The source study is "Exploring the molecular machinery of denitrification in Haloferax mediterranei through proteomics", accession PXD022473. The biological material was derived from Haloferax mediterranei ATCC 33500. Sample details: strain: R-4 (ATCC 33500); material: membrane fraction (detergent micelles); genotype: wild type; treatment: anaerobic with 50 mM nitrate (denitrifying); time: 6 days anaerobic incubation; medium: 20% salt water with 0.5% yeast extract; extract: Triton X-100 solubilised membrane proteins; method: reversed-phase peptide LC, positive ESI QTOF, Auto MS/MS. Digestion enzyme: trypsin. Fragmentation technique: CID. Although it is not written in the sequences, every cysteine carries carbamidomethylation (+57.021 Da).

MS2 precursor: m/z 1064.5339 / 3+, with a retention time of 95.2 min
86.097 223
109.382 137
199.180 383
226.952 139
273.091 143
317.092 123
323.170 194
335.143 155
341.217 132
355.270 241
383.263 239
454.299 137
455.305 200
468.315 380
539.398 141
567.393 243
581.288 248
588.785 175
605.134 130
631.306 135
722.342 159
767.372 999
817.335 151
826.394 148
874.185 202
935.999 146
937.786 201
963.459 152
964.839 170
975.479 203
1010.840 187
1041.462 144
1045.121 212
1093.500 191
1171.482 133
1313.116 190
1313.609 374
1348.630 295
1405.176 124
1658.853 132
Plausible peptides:
  VGLILAPTANHDLVDEPPQVELSSDGYWR | 60%
Observed mass: 3190.580 Da
Marked peaks:
- immonium L/I, 86.097
- int PPQ, 323.170
- a(4), 355.270
- b(4), 383.263
- b(6), 567.393
- y(4), 581.288
- y(13)++, 767.372
- y(23)++, 1313.116
- y(23)++ 13C, 1313.609
- y(24)++, 1348.630
- y(25)++, 1405.176
- b(16), 1658.853